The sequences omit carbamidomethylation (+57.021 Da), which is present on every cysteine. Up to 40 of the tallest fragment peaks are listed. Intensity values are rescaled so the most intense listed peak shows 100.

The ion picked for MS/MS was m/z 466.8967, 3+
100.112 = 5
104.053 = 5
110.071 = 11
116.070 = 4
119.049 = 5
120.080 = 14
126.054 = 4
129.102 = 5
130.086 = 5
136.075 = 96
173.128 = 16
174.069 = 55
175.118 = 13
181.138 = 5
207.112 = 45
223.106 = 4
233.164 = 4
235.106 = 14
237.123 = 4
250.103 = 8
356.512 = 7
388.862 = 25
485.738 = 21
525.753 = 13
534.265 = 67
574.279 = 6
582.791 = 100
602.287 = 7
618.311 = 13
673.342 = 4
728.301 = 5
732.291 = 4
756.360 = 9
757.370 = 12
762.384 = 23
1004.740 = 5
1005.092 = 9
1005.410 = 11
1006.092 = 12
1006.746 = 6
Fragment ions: 175.118 [y1 +R], 602.287 [y4 +YTY], 485.738 [y7²⁺ +PRD], 534.265 [y8²⁺ +P], 356.512 [y8³⁺], 582.791 [y9²⁺ +P], 388.862 [y9³⁺], 618.311 [y10²⁺ +A], 235.106 [b2 +YA], 525.753 [y8-NH3²⁺], 574.279 [y9-NH3²⁺], 207.112 [a2], 136.075 [imm Y]
Rank 1: YAPPPRDYTYR 99%
Molecular formula: C65H91N17O18
Monoisotopic mass: 1397.6728 Da
Precursor mass error: -3.2 ppm
Bonds covered: 6 of 10

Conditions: The sample originates from Homo sapiens. Experimental condition: material: cultured cells; method: SILAC triplex (light, medium, heavy), Q Exactive HCD DDA; mixed cell types: embryonic stem cells, embryonic stem cell-derived MSC, bone marrow-derived MSC; extract: chromatin-bound protein fraction; fraction: 11. Method used for fragmentation: HCD.